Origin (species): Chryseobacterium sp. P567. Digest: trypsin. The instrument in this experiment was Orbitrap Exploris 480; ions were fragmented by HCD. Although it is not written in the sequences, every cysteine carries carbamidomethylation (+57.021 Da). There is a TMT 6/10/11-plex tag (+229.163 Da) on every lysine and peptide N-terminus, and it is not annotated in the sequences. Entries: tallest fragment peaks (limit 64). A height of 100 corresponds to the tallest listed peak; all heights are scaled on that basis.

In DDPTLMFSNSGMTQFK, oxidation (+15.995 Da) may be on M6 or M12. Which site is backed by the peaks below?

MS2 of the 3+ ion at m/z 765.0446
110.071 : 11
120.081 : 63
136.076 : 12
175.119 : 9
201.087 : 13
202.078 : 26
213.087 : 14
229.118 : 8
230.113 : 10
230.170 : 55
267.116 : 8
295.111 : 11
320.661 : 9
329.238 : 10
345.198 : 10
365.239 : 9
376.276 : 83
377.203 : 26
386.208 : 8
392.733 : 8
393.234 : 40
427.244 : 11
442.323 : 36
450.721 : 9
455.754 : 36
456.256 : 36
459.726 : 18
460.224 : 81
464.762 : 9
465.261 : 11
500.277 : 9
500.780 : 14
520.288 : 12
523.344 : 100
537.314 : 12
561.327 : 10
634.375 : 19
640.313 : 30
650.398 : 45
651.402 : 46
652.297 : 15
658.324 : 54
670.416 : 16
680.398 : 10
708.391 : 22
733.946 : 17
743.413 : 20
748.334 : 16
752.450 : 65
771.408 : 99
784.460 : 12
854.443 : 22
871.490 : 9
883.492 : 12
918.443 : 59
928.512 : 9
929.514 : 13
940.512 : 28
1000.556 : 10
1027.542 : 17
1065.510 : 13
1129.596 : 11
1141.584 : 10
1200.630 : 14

The site turns out to be M6: DDPTLM[+15.9949]FSNSGMTQFK. Placement on M6 fits b6 at 918.443, y6 at 940.512 and y7 at 1027.542; placement on M12 does not.

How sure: confident
Peak labels: 376.276 = y1 | 523.344 = y2 | 651.402 = y3 | 752.450 = y4 | 883.492 = y5 | 940.512 = y6 | 1027.542 = y7 | 1141.584 = y8 | 345.198 = b1 | 460.224 = b2 | 658.324 = b4 | 771.408 = b5 | 918.443 = b6 | 1065.510 = b7 | 634.375 = y3-17 | 640.313 = b4-18 | 854.443 = b6-64 | 743.413 = a5 | 213.087 = internal DP | 230.113 = internal TQ | 267.116 = internal M[+15.9949]F-28 | 295.111 = internal M[+15.9949]F | 120.081 = imm. F | 230.170 = intact tag